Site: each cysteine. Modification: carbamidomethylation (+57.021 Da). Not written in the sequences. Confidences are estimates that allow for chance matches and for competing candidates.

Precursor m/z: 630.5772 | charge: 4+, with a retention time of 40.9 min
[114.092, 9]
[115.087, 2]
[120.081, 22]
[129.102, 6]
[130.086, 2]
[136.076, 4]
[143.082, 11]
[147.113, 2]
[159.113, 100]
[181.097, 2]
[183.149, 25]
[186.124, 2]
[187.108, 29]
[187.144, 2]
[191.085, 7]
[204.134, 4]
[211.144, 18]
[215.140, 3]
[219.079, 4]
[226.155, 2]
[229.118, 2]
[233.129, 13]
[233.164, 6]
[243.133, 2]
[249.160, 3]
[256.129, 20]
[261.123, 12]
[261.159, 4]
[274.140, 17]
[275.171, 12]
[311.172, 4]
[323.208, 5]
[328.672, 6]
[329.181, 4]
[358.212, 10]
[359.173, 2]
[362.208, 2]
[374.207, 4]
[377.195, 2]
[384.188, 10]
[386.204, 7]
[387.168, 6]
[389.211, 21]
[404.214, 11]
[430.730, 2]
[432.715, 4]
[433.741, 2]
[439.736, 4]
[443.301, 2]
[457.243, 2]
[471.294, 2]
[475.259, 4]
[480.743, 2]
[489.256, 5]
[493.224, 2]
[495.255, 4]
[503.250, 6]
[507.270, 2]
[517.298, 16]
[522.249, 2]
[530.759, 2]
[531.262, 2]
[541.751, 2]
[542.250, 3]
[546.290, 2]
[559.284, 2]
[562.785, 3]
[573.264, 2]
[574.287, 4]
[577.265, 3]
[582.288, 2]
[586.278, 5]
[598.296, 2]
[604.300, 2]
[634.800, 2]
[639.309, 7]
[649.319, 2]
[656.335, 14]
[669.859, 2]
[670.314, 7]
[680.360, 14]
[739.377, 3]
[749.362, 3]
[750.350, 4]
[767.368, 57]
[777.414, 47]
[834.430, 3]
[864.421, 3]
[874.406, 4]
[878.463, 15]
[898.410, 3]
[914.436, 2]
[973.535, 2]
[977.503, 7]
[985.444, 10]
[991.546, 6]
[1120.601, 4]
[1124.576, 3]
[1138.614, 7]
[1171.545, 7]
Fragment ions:
- 147.113: y1 +K
- 204.134: y2 +G
- 275.171: y3 +A
- 404.214: y4 +E
- 517.298: y5 +I
- 680.360: y6 +Y
- 777.414: y7 +P
- 389.211: y7^2
- 878.463: y8 +T
- 439.736: y8^2
- 991.546: y9 +L
- 1138.614: y10 +F
- 187.108: b2 +SV
- 274.140: b3 +S
- 522.249: b11^2
- 1171.545: b12 +Q
- 586.278: b12^2
- 634.800: b13^2 +P
- 129.102: y1-18
- 130.086: y1-17
- 186.124: y2-18
- 386.204: y4-18
- 430.730: y8-18^2
- 973.535: y9-18
- 1120.601: y10-18
- 256.129: b3-18
- 387.168: b4-18
- 767.368: b8-17
- 384.188: b8-17^2
- 577.265: b12-18^2
- 159.113: a2
- 183.149: int(PL-28)
- 187.144: int(LT-28)
- 191.085: int(SM-28)
- 211.144: int(PL)
- 215.140: int(LT)
- 219.079: int(SM)
- 226.155: int(PK)
- 233.129: int(PY-28)
- 233.164: int(LF-28)
- 243.133: int(IE)
- 261.123: int(PY)
- 261.159: int(LF)
- 323.208: int(PPK)
- 358.212: int(PLF)
- 362.208: int(FLT)
- 374.207: int(PYI)
- 471.294: int(PLFL)
- 495.255: int(PPKGD)
- 503.250: int(PYIE)
- 574.287: int(PYIEA)
- 582.288: int(PPKGDS)
- 120.081: immonium F
- 136.076: immonium Y
Candidate: SVSMPPKGDSGQPLFLTPYIEAGK
Match probability: 0.99
Competing matches: none
Molecular formula: C114H179N27O35S
Calculated monoisotopic mass: 2518.2778 Da
Precursor error: +0.8 ppm
Explained intensity: 78%
Bond coverage: 15 of 23
Protein's organism: Homo sapiens
Measured neutral mass: 2518.280 Da

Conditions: Biological source: Homo sapiens. The sample was digested using trypsin. The fragmentation method was HCD.